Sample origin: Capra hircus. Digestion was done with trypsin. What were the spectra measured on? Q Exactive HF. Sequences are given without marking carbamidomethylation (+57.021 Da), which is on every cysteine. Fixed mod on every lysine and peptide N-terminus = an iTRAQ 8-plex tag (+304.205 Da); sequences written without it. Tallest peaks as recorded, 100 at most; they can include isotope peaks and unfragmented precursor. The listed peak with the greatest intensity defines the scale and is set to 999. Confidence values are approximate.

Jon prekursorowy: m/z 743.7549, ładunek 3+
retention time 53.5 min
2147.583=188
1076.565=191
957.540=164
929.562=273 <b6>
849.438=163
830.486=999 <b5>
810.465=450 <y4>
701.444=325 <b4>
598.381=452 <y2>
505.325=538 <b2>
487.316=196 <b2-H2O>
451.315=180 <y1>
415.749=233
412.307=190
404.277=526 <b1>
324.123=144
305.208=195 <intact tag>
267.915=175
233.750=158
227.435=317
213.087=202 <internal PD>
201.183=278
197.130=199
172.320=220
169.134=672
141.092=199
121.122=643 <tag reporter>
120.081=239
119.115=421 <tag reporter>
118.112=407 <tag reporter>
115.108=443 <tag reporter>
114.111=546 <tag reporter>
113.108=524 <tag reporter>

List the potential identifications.
* VTPVEVM[Oxidation]PVFPDFK | 99%

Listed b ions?
b1, b2, b4, b5 and b6.